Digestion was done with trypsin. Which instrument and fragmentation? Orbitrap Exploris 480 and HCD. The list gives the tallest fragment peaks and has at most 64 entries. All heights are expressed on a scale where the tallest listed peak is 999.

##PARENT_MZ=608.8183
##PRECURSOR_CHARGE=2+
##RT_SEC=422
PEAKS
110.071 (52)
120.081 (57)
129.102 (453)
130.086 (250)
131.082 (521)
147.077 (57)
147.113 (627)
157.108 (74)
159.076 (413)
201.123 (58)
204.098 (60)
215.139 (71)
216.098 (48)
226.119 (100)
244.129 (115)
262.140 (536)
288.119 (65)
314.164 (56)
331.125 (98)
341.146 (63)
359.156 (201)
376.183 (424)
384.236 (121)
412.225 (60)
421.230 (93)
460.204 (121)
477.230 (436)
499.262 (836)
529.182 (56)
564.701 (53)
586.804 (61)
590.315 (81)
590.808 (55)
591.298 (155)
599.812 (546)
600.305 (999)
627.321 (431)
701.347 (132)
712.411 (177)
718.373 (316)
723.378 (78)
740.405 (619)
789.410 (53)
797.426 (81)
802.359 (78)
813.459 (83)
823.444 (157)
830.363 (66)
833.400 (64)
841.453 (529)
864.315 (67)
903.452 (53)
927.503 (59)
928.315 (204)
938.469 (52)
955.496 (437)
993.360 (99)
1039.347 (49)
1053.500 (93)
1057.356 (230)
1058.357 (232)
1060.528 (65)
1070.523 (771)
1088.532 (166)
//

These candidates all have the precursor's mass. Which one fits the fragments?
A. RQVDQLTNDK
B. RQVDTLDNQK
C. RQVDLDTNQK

Answer A: RQVDQLTNDK.

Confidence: 0.99
What each peak is: y1-18 at 129.102, y1-17 at 130.086, y1 at 147.113, int. LT at 215.139, int. TN at 216.098, y2-18 at 244.129, y2 at 262.140, b5^2 at 314.164, int. TND at 331.125, y3-17 at 359.156, y3 at 376.183, b3 at 384.236, b7-18^2 at 412.225, b7^2 at 421.230, y4-17 at 460.204, y4 at 477.230, b4 at 499.262, y5 at 590.315, precursor-18^2 at 599.812, precursor-17^2 at 600.305, b5 at 627.321, y6-17 at 701.347, a6 at 712.411, y6 at 718.373, b6-17 at 723.378, b6 at 740.405, a7 at 813.459, b7-18 at 823.444, y7 at 833.400, b7 at 841.453, a8 at 927.503, b8-17 at 938.469, b8 at 955.496, b9-17 at 1053.500, y9 at 1060.528, b9 at 1070.523